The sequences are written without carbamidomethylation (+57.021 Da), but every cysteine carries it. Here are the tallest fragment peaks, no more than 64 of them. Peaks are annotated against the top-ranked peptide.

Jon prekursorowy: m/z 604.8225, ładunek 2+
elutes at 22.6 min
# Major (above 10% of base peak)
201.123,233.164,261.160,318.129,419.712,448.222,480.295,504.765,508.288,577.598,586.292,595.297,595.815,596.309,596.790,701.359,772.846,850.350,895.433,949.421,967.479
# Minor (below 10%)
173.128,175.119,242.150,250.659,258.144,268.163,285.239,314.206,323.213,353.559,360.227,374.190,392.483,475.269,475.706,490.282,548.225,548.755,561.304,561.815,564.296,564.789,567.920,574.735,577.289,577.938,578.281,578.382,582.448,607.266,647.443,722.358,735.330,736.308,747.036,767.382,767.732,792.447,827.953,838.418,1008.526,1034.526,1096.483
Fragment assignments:
  175.119 y1
  475.269 y4
  701.359 y6
  838.418 y7
  419.712 y7^2
  895.433 y8
  448.222 y8^2
  1008.526 y9
  504.765 y9^2
  561.304 y10^2
  201.123 b2
  314.206 b3
  508.288 b5
  1034.526 b10
  586.292 y5-18
  490.282 b5-18
  173.128 a2
  480.295 a5
  595.815 precursor-18^2
  596.309 precursor-17^2
Match: SLLGHPENSVR [0.99]
PTMs: none | Theoretical neutral mass: 1207.6309 Da | Explained intensity: 58% | Backbone bonds with an ion: 7 of 10 | Neutral mass: 1207.630 Da | Order taken from the database: P6-E7, N8-V10

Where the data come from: Frag. method: HCD. Origin: chemical peptide synthesis.